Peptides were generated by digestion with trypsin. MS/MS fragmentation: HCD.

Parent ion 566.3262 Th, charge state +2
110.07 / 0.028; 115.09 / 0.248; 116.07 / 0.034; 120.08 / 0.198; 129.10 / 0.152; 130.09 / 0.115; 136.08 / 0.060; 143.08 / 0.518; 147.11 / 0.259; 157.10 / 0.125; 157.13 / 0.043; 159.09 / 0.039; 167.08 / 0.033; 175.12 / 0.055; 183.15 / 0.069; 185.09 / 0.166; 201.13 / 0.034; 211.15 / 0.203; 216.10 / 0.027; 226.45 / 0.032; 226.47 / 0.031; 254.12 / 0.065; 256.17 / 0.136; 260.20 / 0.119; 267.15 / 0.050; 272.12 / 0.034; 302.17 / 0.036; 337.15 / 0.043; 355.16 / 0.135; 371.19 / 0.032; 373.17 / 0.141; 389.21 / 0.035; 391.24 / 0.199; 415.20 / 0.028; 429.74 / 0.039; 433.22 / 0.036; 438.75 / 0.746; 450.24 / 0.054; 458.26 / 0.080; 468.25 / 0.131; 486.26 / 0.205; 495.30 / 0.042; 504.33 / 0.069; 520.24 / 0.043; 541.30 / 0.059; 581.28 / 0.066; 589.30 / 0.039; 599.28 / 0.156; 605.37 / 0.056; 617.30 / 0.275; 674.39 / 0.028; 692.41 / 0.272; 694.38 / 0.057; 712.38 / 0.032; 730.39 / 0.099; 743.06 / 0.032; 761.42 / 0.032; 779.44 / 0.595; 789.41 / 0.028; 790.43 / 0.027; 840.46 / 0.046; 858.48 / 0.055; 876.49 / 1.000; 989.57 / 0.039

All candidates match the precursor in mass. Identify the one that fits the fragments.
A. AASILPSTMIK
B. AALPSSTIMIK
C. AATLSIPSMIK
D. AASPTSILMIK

Result: B, AALPSSTIMIK. How many b and y ions does each candidate match? 6 for A, 13 for B, 6 for C and 7 for D.

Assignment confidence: near certain
Annotation: 115.09 -> a(2), 129.10 -> y(1)-H2O, 130.09 -> y(1)-NH3, 143.08 -> b(2), 147.11 -> y(1), 157.10 -> PS-CO internal, 167.08 -> PS-H2O internal, 183.15 -> LP-CO internal, 185.09 -> PS internal, 211.15 -> LP internal, 254.12 -> PSS-H2O internal, 256.17 -> b(3), 260.20 -> y(2), 272.12 -> PSS internal, 302.17 -> STI internal, 373.17 -> PSST internal, 389.21 -> SSTI internal, 391.24 -> y(3), 429.74 -> y(8)-H2O 2+, 433.22 -> STIM internal, 438.75 -> y(8) 2+, 486.26 -> PSSTI internal, 495.30 -> y(9) 2+, 504.33 -> y(4), 605.37 -> y(5), 617.30 -> PSSTIM internal, 674.39 -> y(6)-H2O, 692.41 -> y(6), 761.42 -> y(7)-H2O, 779.44 -> y(7), 858.48 -> y(8)-H2O, 876.49 -> y(8), 989.57 -> y(9)